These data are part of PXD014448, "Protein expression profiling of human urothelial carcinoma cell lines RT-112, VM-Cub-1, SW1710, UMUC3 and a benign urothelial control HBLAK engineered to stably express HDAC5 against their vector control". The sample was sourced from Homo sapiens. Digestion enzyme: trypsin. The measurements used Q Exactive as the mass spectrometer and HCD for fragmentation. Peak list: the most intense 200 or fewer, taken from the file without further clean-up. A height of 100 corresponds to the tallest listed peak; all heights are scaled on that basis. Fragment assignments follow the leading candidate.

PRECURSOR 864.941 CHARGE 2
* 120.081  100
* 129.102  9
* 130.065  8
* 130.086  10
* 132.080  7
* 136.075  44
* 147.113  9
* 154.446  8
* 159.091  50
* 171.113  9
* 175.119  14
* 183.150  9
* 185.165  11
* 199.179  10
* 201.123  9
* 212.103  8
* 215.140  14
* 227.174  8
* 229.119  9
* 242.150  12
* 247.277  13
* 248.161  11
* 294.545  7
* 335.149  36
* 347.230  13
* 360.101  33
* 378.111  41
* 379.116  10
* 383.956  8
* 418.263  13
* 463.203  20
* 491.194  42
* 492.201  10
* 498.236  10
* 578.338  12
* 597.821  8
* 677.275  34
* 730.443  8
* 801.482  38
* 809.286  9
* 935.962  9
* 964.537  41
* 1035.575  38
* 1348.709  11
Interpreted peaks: 147.113 = y1, 248.161 = y2, 347.230 = y3, 418.263 = y4, 730.443 = y7, 801.482 = y8, 964.537 = y9, 1035.575 = y10, 129.102 = y1-H2O, 130.086 = y1-NH3, 171.113 = internal-AV, 201.123 = internal-VT, 242.150 = internal-QL, 120.081 = F immonium, 136.075 = Y immonium, 159.091 = W immonium
Proposed peptide: C(+57.02)SFLWAYAAQLAVTK
Reliability: 0.99
Lower-ranked matches: none in contention
Theoretical neutral mass: 1727.8705 Da
Matched intensity: 50%
Backbone bonds with an ion: 8 of 14
Taxon: Homo sapiens
Neutral mass: 1727.867 Da
Stretches of unproven order: C1-W5, A9-L11